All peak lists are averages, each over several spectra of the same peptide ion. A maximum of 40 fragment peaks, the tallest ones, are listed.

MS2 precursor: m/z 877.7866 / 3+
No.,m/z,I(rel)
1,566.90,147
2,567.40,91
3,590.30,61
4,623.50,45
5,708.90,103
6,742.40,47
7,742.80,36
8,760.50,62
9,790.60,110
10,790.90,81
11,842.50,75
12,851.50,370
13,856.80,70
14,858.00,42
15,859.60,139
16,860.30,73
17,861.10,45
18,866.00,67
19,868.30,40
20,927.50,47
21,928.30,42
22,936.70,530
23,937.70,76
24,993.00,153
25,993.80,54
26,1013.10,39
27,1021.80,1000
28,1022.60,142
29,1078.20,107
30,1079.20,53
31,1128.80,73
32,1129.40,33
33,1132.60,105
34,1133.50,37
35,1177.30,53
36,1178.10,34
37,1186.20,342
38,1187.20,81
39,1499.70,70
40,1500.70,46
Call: FLDTLGIEYYGNIPVHIQENAPK
Match confidence: very strong, 99%
Modified residues: none
Chemical formula: C122H183N29O36
Matched intensity: 64%
Backbone bonds with an ion: 10 of 22
Protein match: Carboxypeptidase Y (cpy1, O13849)
Taxon: Schizosaccharomyces pombe
Order not fixed by the main ion series: F1-L2, E8-Y9, G11-N12, P14-K23
Annotation: 566.90 y10++, 590.30 b5, 623.50 y11++, 708.90 y13++, 742.40 b7-H2O, 760.50 b7, 790.60 y14++, 927.50 y16-H2O++, 936.70 y16++, 993.00 y17++, 1021.80 y18++, 1078.20 y19++, 1128.80 y20++, 1132.60 y10, 1133.50 y10 isotope, 1186.20 y21++, 1499.70 b13, 1500.70 b13 isotope

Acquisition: The analysed material came from Schizosaccharomyces pombe. The spectra were recorded with CID fragmentation. Fragment m/z values are accurate only to about 0.5.